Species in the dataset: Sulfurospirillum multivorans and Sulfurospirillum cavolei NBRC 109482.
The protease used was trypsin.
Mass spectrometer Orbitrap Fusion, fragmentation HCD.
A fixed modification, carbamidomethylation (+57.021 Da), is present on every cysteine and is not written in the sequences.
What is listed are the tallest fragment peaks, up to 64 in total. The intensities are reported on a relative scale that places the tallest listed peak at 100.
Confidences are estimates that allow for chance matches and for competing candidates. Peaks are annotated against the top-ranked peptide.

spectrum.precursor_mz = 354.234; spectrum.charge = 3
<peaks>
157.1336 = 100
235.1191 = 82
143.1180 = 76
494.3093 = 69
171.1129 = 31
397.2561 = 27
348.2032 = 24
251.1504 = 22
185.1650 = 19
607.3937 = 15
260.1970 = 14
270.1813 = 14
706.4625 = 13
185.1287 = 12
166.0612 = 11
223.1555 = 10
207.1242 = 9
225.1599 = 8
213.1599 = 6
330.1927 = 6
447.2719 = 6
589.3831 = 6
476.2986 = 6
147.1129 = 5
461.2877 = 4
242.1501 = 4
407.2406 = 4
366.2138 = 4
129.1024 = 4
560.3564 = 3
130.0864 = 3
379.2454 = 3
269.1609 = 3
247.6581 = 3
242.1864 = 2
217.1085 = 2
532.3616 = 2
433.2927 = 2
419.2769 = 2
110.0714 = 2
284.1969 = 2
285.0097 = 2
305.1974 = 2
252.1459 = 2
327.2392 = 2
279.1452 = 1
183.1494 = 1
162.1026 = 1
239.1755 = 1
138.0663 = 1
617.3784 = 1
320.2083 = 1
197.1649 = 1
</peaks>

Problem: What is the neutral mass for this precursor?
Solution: 1059.680 Da, the result of (m/z minus 1.00728) times 3.

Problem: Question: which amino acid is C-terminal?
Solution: Lysine [K].

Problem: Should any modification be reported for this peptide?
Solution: None to report.

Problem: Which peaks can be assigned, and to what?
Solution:
immonium H	110.07
y1-H2O	129.10
y1-NH3	130.09
int(IG-CO)	143.12
y1	147.11
a2	157.13
int(IG)	171.11
b2	185.13
int(LV-CO)	185.17
int(PH-CO)	207.12
int(LV)	213.16
int(HL-CO)	223.16
int(PH)	235.12
b3	242.15
y2-H2O	242.19
y4 2+	247.66
int(HL)	251.15
y2	260.20
int(GLV)	270.18
int(IGL)	284.20
int(LPH)	348.20
y3-H2O	379.25
y3	397.26
int(VLPH)	447.27
int(LPHL)	461.29
y4-H2O	476.30
y4	494.31
y5	607.39
y6	706.46

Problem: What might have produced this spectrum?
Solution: AIGLVLPHLK
Confidence: 99%

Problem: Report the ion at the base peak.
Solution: m/z 157.1336 corresponds to a2, i.e. the first 2 residues (AI), charge 1+, minus CO.